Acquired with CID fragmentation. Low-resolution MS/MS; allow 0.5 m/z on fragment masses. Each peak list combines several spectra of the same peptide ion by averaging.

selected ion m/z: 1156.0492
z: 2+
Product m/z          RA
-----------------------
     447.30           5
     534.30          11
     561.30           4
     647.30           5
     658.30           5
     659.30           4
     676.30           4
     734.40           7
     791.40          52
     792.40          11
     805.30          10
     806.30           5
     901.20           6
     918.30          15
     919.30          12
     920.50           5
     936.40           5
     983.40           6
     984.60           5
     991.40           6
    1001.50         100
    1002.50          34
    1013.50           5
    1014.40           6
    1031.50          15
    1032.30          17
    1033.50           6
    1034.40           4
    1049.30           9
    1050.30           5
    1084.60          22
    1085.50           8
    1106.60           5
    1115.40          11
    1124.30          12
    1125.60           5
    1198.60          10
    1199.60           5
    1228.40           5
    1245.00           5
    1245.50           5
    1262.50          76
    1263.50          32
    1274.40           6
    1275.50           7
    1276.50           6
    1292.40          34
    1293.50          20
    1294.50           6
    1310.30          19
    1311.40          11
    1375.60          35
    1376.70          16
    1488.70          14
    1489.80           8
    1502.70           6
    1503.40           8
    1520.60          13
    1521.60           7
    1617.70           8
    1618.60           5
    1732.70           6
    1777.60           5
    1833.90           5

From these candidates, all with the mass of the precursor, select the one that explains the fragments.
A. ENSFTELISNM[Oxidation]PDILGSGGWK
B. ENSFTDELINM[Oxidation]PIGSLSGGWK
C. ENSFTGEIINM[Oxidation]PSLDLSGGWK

ENSFTDELINM[Oxidation]PIGSLSGGWK, candidate B. Tally of matched b and y ions: 7 for A, 19 for B and 8 for C.

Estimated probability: 0.99
Explained peaks: y4 = 447.30 | y5 = 534.30 | y6 = 647.30 | y7 = 734.40 | y8 = 791.40 | y10 = 1001.50 | y12 = 1262.50 | y13 = 1375.60 | y14 = 1488.70 | y15 = 1617.70 | y16 = 1732.70 | y17 = 1833.90 | b8 = 936.40 | b9 = 1049.30 | b13 = 1520.60 | b16 = 1777.60 | y10-H2O = 983.40 | y12-NH3 = 1245.50 | b6-H2O = 676.30 | b7-H2O = 805.30 | b8-H2O = 918.30 | b9-H2O = 1031.50 | b9-NH3 = 1032.30 | b11-H2O = 1292.40 | b13-H2O = 1502.70 | y8 M+1 = 792.40 | y10-H2O M+1 = 984.60 | y10 M+1 = 1002.50 | b9-NH3 M+1 = 1033.50 | b9 M+1 = 1050.30 | y12 M+1 = 1263.50 | b11-H2O M+1 = 1293.50 | y13 M+1 = 1376.70 | y14 M+1 = 1489.80 | b13 M+1 = 1521.60 | y15 M+1 = 1618.60